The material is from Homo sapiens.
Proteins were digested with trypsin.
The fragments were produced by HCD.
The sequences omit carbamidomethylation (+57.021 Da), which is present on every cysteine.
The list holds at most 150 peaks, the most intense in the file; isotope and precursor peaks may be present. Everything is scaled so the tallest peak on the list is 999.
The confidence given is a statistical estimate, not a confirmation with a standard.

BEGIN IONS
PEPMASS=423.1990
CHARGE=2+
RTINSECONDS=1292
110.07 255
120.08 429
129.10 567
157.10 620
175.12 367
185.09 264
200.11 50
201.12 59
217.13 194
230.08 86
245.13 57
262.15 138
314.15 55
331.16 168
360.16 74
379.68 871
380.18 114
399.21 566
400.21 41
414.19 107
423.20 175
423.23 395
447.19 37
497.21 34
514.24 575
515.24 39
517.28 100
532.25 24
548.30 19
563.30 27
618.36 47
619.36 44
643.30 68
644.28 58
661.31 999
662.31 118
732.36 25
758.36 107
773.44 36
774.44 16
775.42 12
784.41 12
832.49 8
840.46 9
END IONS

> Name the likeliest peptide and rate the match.
  SPFDHSR (0.99)

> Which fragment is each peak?
661.31 → y5
379.68 → y6^2
157.10 → a2
514.24 → y4
399.21 → y3
120.08 → immonium F
175.12 → y1
185.09 → b2
110.07 → immonium H
217.13 → int. PF-CO
423.20 → p^2
331.16 → y5^2
262.15 → y2
662.31 → y5 iso1
380.18 → y6^2 iso1
414.19 → p-H2O^2
758.36 → y6
360.16 → int. PFD
643.30 → y5-H2O
644.28 → y5-NH3
245.13 → int. PF
314.15 → b3-H2O
400.21 → y3 iso1
515.24 → y4 iso1
447.19 → b4
497.21 → y4-NH3

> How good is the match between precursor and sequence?
Computed m/z 423.1987, giving +0.8 ppm error.

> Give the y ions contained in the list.
y1, y2, y3, y4, y5 and y6.

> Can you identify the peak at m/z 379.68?
m/z 379.68 corresponds to y6^2, i.e. the last 6 residues (PFDHSR), charge 2+.